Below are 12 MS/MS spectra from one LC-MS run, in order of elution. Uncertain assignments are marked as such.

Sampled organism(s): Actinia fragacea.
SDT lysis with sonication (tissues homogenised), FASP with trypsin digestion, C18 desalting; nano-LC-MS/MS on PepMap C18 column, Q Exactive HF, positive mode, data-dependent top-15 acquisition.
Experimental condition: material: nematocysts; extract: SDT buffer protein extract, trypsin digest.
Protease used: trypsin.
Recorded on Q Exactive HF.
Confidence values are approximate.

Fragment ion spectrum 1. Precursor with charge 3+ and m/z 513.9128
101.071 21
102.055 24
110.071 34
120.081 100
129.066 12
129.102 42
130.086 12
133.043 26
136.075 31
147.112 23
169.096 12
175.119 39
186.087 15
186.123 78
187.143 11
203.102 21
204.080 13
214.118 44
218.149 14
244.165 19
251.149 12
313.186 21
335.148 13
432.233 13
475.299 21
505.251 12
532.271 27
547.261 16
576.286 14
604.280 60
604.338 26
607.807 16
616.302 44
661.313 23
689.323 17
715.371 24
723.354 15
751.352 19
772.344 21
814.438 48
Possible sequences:
* RFQN[+0.9840]GFQEGQEAK - 98%
Precursor error: +3.4 ppm | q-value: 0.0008 | Protein: Ribosomal protein L37 (LOC116297128, A0A6P8I926) | Protein positions: 73-85
Annotated peaks:
101.071 21 immonium Q
102.055 24 immonium E
110.071 34 ?
120.081 100 immonium F
129.066 12 ?
129.102 42 y1-H2O
130.086 12 y1-NH3
133.043 26 ?
136.075 31 ?
147.112 23 y1
169.096 12 ?
175.119 39 ?
186.087 15 ?
186.123 78 ?
187.143 11 ?
203.102 21 ?
204.080 13 ?
214.118 44 ?
218.149 14 y2
244.165 19 ?
251.149 12 ?
313.186 21 ?
335.148 13 ?
432.233 13 b3
475.299 21 ?
505.251 12 ?
532.271 27 y5
547.261 16 b4
576.286 14 a5
604.280 60 b5
604.338 26 ?
607.807 16 ?
616.302 44 ?
661.313 23 y6
689.323 17 ?
715.371 24 ?
723.354 15 a6
751.352 19 b6
772.344 21 y7-NH3
814.438 48 ?

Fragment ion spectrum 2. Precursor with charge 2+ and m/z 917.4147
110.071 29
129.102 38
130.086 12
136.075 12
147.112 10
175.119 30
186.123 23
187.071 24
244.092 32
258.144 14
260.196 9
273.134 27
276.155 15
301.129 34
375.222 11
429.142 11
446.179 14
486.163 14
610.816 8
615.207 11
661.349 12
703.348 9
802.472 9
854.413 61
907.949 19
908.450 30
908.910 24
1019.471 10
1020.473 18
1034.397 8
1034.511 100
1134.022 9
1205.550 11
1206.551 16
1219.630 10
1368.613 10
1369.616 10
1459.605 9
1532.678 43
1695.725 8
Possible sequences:
* C[+39.9949]VGEGEGKPFEGTQVEK - 70%
Annotated peaks:
110.071 29 ?
129.102 38 y1-H2O
130.086 12 y1-NH3
136.075 12 ?
147.112 10 y1
175.119 30 ?
186.123 23 ?
187.071 24 ?
244.092 32 GEG internal
258.144 14 y2-H2O
260.196 9 ?
273.134 27 ?
276.155 15 y2
301.129 34 ?
375.222 11 y3
429.142 11 b4
446.179 14 ?
486.163 14 b5
610.816 8 ?
615.207 11 b6
661.349 12 y6
703.348 9 y13++
802.472 9 ?
854.413 61 ?
907.949 19 ?
908.450 30 ?
908.910 24 p-NH3++
1019.471 10 ?
1020.473 18 ?
1034.397 8 ?
1034.511 100 y9
1134.022 9 ?
1205.550 11 ?
1206.551 16 ?
1219.630 10 y11
1368.613 10 ?
1369.616 10 ?
1459.605 9 b14
1532.678 43 ?
1695.725 8 ?

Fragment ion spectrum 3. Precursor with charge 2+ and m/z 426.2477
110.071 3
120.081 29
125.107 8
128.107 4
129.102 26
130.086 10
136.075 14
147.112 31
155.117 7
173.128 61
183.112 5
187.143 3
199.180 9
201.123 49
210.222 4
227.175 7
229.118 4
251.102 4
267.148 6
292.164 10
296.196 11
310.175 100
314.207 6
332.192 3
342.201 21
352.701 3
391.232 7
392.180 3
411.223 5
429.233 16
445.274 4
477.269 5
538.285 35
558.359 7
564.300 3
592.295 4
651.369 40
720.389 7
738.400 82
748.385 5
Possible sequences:
* LSLLDYK - 80%
Annotated peaks:
110.071 3 ?
120.081 29 ?
125.107 8 ?
128.107 4 ?
129.102 26 y1-H2O
130.086 10 y1-NH3
136.075 14 immonium Y
147.112 31 y1
155.117 7 ?
173.128 61 a2
183.112 5 b2-H2O
187.143 3 ?
199.180 9 LL-CO internal
201.123 49 b2
210.222 4 ?
227.175 7 LL internal
229.118 4 LD internal
251.102 4 ?
267.148 6 ?
292.164 10 y2-H2O
296.196 11 b3-H2O
310.175 100 y2
314.207 6 b3
332.192 3 ?
342.201 21 LLD internal
352.701 3 ?
391.232 7 ?
392.180 3 LDY internal
411.223 5 ?
429.233 16 SLLD internal
445.274 4 ?
477.269 5 ?
538.285 35 y4
558.359 7 ?
564.300 3 ?
592.295 4 ?
651.369 40 y5
720.389 7 y6-H2O
738.400 82 y6
748.385 5 ?

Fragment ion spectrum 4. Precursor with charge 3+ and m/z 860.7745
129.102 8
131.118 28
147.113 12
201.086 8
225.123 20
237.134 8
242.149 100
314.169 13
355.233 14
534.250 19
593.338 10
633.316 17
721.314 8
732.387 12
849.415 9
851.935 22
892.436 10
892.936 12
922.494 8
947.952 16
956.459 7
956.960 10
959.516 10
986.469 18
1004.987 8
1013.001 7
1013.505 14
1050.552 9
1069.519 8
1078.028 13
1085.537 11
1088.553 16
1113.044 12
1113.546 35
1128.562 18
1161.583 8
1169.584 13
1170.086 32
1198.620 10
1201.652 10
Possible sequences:
* LQIAELQNDNEILVHKNEAMEK at M+1 - 30%
* LQIAELQ[+0.9840]NDNEILVHKNEAMEK - 30%
* LQIAELQNDN[+0.9840]EILVHKNEAMEK - 15%
* LQIAELQN[+0.9840]DNEILVHKNEAMEK - 10%
Protein: GRIP and coiled-coil domain-containing protein 2-like (LOC116301995, A0A6P8IJG5) | Protein positions: 2625-2646
Annotated peaks for the first candidate:
129.102 8 y1-H2O
131.118 28 ?
147.113 12 y1
201.086 8 AE internal
225.123 20 b2-NH3
237.134 8 VH internal
242.149 100 b2
314.169 13 IAE internal
355.233 14 b3
534.250 19 ?
593.338 10 ?
633.316 17 ?
721.314 8 y6
732.387 12 ?
849.415 9 y7
851.935 22 ?
892.436 10 y15++
892.936 12 y15++ 13C
922.494 8 ?
947.952 16 y16-NH3++
956.459 7 y16++
956.960 10 y16++ 13C
959.516 10 ?
986.469 18 y8
1004.987 8 ?
1013.001 7 y17++
1013.505 14 y17++ 13C
1050.552 9 ?
1069.519 8 ?
1078.028 13 ?
1085.537 11 y9
1088.553 16 ?
1113.044 12 y19++
1113.546 35 y19++ 13C
1128.562 18 ?
1161.583 8 ?
1169.584 13 y20++
1170.086 32 y20++ 13C
1198.620 10 y10
1201.652 10 ?

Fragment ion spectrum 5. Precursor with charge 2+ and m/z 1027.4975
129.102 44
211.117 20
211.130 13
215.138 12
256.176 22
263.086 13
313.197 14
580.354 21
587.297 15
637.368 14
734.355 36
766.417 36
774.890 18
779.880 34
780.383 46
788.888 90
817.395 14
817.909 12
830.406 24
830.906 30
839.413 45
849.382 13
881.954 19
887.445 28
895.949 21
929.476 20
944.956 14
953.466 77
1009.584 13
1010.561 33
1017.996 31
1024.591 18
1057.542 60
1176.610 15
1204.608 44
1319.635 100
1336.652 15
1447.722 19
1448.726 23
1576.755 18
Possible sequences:
* RVGPGLGEYQFDKETLDE at M+1 - 99%
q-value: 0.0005 | Protein: Ferritin (LOC116295310, A0A6P8I236) | Protein positions: 153-170
Annotated peaks:
129.102 44 ?
211.117 20 ?
211.130 13 ?
215.138 12 TL internal
256.176 22 b2
263.086 13 y2
313.197 14 b3
580.354 21 b6
587.297 15 ?
637.368 14 b7
734.355 36 y6
766.417 36 b8
774.890 18 ?
779.880 34 b14-H2O++
780.383 46 b14-NH3++
788.888 90 b14++
817.395 14 ?
817.909 12 ?
830.406 24 b15-H2O++
830.906 30 b15-NH3++
839.413 45 b15++
849.382 13 y7
881.954 19 ?
887.445 28 b16-NH3++
895.949 21 b16++
929.476 20 b9
944.956 14 b17-NH3++
953.466 77 b17++
1009.584 13 ?
1010.561 33 ?
1017.996 31 p-H2O++
1024.591 18 ?
1057.542 60 b10
1176.610 15 a11
1204.608 44 b11
1319.635 100 b12
1336.652 15 ?
1447.722 19 b13
1448.726 23 b13 13C
1576.755 18 b14

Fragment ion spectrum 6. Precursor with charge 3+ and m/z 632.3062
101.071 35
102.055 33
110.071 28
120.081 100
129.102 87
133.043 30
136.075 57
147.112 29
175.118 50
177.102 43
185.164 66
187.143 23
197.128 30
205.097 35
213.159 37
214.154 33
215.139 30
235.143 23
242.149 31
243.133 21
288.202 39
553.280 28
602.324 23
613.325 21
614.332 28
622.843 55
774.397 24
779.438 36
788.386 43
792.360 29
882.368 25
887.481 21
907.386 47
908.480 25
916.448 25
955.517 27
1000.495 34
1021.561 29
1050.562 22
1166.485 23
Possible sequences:
* VLESTVVC[+57.0215]VDNSEWTR at M+1 - 90%
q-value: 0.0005 | Protein: 26S proteasome non-ATPase regulatory subunit 4 (LOC116298670, A0A6P8I3C8) | Protein positions: 2-17
Annotated peaks:
101.071 35 ?
102.055 33 immonium E
110.071 28 ?
120.081 100 ?
129.102 87 ?
133.043 30 immonium C(cam)
136.075 57 ?
147.112 29 ?
175.118 50 y1
177.102 43 ?
185.164 66 a2
187.143 23 ?
197.128 30 ?
205.097 35 ?
213.159 37 b2
214.154 33 ?
215.139 30 ?
235.143 23 ?
242.149 31 ?
243.133 21 ?
288.202 39 ?
553.280 28 ?
602.324 23 ?
613.325 21 ?
614.332 28 ?
622.843 55 ?
774.397 24 ?
779.438 36 ?
788.386 43 ?
792.360 29 y6
882.368 25 ?
887.481 21 ?
907.386 47 y7
908.480 25 ?
916.448 25 ?
955.517 27 ?
1000.495 34 ?
1021.561 29 ?
1050.562 22 ?
1166.485 23 y9

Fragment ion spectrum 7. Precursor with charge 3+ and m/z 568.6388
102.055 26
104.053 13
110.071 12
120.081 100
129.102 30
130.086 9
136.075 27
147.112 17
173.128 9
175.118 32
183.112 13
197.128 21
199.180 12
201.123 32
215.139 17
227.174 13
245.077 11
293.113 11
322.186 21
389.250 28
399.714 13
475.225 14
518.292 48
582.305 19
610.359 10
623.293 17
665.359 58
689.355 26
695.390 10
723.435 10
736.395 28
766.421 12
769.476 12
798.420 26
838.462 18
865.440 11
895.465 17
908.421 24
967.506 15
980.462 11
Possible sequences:
* KPPSISLDEAFETLR at M+1 - 99%
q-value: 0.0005 | Protein: DnaJ homolog subfamily C member 13-like (LOC116306212, A0A6P8IY77) | Protein positions: 1273-1287
Annotated peaks:
102.055 26 immonium E
104.053 13 ?
110.071 12 ?
120.081 100 immonium F
129.102 30 ?
130.086 9 ?
136.075 27 ?
147.112 17 ?
173.128 9 SI-CO internal
175.118 32 y1
183.112 13 SI-H2O internal
197.128 21 TL-H2O internal
199.180 12 ?
201.123 32 SI internal
215.139 17 TL internal
227.174 13 ?
245.077 11 DE internal
293.113 11 ?
322.186 21 ?
389.250 28 y3
399.714 13 ?
475.225 14 ?
518.292 48 y4
582.305 19 ?
610.359 10 b6
623.293 17 ?
665.359 58 y5
689.355 26 ?
695.390 10 ?
723.435 10 b7
736.395 28 y6
766.421 12 ?
769.476 12 ?
798.420 26 ?
838.462 18 b8
865.440 11 y7
895.465 17 ?
908.421 24 ?
967.506 15 b9
980.462 11 y8

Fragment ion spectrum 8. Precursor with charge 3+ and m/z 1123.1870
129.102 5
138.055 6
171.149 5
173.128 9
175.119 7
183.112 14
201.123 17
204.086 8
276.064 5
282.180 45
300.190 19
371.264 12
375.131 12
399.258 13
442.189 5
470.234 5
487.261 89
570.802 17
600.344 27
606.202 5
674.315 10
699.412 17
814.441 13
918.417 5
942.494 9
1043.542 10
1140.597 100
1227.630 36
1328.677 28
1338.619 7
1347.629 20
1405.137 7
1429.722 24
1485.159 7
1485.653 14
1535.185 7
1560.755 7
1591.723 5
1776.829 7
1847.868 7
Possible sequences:
* VTVVC[+57.0215]DPDDYDKIVSEMSASPTQ[+0.9840]EVLPDTR - 75%
Annotated peaks:
129.102 5 ?
138.055 6 ?
171.149 5 ?
173.128 9 a2
175.119 7 y1
183.112 14 b2-H2O
201.123 17 b2
204.086 8 ?
276.064 5 ?
282.180 45 b3-H2O
300.190 19 b3
371.264 12 a4
375.131 12 VC[+57.0215]D internal
399.258 13 b4
442.189 5 ?
470.234 5 y4-H2O
487.261 89 ?
570.802 17 ?
600.344 27 ?
606.202 5 PDDYD internal
674.315 10 b6
699.412 17 ?
814.441 13 ?
918.417 5 b16++
942.494 9 ?
1043.542 10 ?
1140.597 100 ?
1227.630 36 ?
1328.677 28 ?
1338.619 7 y24-H2O++
1347.629 20 y24++
1405.137 7 y25++
1429.722 24 ?
1485.159 7 y26++
1485.653 14 y26++ 13C
1535.185 7 ?
1560.755 7 ?
1591.723 5 ?
1776.829 7 ?
1847.868 7 y17

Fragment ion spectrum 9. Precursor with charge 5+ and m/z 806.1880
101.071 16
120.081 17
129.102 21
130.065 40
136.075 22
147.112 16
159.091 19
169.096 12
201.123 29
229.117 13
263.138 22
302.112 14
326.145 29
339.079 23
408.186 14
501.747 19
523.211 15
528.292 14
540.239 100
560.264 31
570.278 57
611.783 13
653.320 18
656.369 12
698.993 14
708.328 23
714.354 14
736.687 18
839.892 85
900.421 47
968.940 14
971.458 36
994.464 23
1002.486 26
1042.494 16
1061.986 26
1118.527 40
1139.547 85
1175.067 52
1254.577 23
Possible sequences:
* QEMPSIREVGDHVIVQTSDNIFIYWDGYENVMIK at M+1 - 45%
* QEMPSIREVGDHVIVQTSDNIFIYWDGYEN[+0.9840]VMIK - 10%
Annotated peaks for the first candidate:
101.071 16 a1
120.081 17 immonium F
129.102 21 y1-H2O
130.065 40 ?
136.075 22 immonium Y
147.112 16 y1
159.091 19 immonium W
169.096 12 ?
201.123 29 ?
229.117 13 ?
263.138 22 ?
302.112 14 ?
326.145 29 ?
339.079 23 ?
408.186 14 ?
501.747 19 ?
523.211 15 ?
528.292 14 ?
540.239 100 ?
560.264 31 ?
570.278 57 ?
611.783 13 ?
653.320 18 ?
656.369 12 ?
698.993 14 ?
708.328 23 ?
714.354 14 ?
736.687 18 ?
839.892 85 ?
900.421 47 ?
968.940 14 ?
971.458 36 b8
994.464 23 ?
1002.486 26 ?
1042.494 16 ?
1061.986 26 ?
1118.527 40 b20++
1139.547 85 ?
1175.067 52 b21++
1254.577 23 y10

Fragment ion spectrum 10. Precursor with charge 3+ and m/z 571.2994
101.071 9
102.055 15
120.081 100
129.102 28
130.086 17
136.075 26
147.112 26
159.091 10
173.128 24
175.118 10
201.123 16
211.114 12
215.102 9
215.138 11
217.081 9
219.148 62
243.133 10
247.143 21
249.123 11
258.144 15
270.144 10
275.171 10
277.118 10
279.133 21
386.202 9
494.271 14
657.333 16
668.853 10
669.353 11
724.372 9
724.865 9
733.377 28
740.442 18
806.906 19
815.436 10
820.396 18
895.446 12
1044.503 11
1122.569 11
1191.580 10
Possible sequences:
* VFETINLGEGLIEQK, carrying a sodium ion in place of a proton (+21.982 Da) at an undetermined site - 90%
Protein: Spectrin alpha chain, non-erythrocytic 1-like (LOC116308157, A0A6P8J9G7) | Protein positions: 1552-1566
Annotated peaks:
101.071 9 immonium Q
102.055 15 immonium E
120.081 100 immonium F
129.102 28 y1-H2O
130.086 17 y1-NH3
136.075 26 ?
147.112 26 y1
159.091 10 ?
173.128 24 ?
175.118 10 ?
201.123 16 ?
211.114 12 ?
215.102 9 ?
215.138 11 TI internal
217.081 9 ?
219.148 62 a2
243.133 10 ?
247.143 21 b2
249.123 11 FE-CO internal
258.144 15 y2-NH3
270.144 10 y4++
275.171 10 y2
277.118 10 FE internal
279.133 21 ?
386.202 9 ?
494.271 14 ?
657.333 16 ?
668.853 10 y12++
669.353 11 y12++ 13C
724.372 9 y13-H2O++
724.865 9 y13-NH3++
733.377 28 y13++
740.442 18 ?
806.906 19 y14++
815.436 10 ?
820.396 18 ?
895.446 12 y8
1044.503 11 ?
1122.569 11 y10
1191.580 10 ?

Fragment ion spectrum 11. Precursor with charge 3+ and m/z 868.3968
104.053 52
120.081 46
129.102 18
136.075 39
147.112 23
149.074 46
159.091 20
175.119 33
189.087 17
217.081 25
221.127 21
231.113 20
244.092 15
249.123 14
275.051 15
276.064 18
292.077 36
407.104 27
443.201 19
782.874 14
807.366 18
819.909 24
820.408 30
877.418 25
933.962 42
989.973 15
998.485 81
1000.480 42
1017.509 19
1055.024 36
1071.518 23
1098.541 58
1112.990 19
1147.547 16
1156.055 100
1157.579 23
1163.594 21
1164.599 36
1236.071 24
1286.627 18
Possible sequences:
* MC[+57.0215]DSIELDRPWQAPNALEWDR at M+1 - 99%
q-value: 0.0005 | Protein: Amine oxidase (LOC116296481, A0A6P8HYH7) | Protein positions: 126-146
Annotated peaks:
104.053 52 immonium M
120.081 46 ?
129.102 18 ?
136.075 39 ?
147.112 23 ?
149.074 46 ?
159.091 20 immonium W
175.119 33 y1
189.087 17 ?
217.081 25 ?
221.127 21 ?
231.113 20 ?
244.092 15 ?
249.123 14 ?
275.051 15 ?
276.064 18 C[+57.0215]D internal
292.077 36 b2
407.104 27 b3
443.201 19 ?
782.874 14 ?
807.366 18 ?
819.909 24 y13++
820.408 30 y13++ 13C
877.418 25 y14++
933.962 42 y15++
989.973 15 y16-NH3++
998.485 81 y16++
1000.480 42 y8
1017.509 19 ?
1055.024 36 y17++
1071.518 23 y9
1098.541 58 y18++
1112.990 19 ?
1147.547 16 y19-NH3++
1156.055 100 y19++
1157.579 23 ?
1163.594 21 ?
1164.599 36 ?
1236.071 24 y20++
1286.627 18 ?

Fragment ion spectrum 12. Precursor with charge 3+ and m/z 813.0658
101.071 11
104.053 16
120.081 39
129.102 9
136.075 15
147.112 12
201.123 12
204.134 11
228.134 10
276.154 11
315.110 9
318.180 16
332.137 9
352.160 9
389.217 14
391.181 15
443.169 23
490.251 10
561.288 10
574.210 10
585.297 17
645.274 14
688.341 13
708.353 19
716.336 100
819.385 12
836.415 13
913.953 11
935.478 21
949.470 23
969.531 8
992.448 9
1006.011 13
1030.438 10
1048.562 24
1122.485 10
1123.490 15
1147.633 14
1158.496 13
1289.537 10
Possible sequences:
* RADELMPGC[+57.0215]QMVLVQFAVDEK at M+1 - 99%
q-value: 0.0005 | Protein: Probable S-adenosylmethionine-dependent methyltransferase At5g38780 isoform X1 (LOC116292085, A0A6P8HRC1) | Protein positions: 223-243
Annotated peaks:
101.071 11 immonium Q
104.053 16 immonium M
120.081 39 immonium F
129.102 9 y1-H2O
136.075 15 ?
147.112 12 y1
201.123 12 ?
204.134 11 ?
228.134 10 VQ internal
276.154 11 y2
315.110 9 PGC[+57.0215] internal
318.180 16 FAV internal
332.137 9 ?
352.160 9 ?
389.217 14 ?
391.181 15 y3
443.169 23 PGC[+57.0215]Q internal
490.251 10 y4
561.288 10 y5
574.210 10 PGC[+57.0215]QM internal
585.297 17 b5
645.274 14 b11++
688.341 13 a6
708.353 19 y6
716.336 100 b6
819.385 12 y7-NH3
836.415 13 y7
913.953 11 ?
935.478 21 y8
949.470 23 ?
969.531 8 ?
992.448 9 ?
1006.011 13 ?
1030.438 10 b9
1048.562 24 y9
1122.485 10 ?
1123.490 15 ?
1147.633 14 y10
1158.496 13 b10
1289.537 10 b11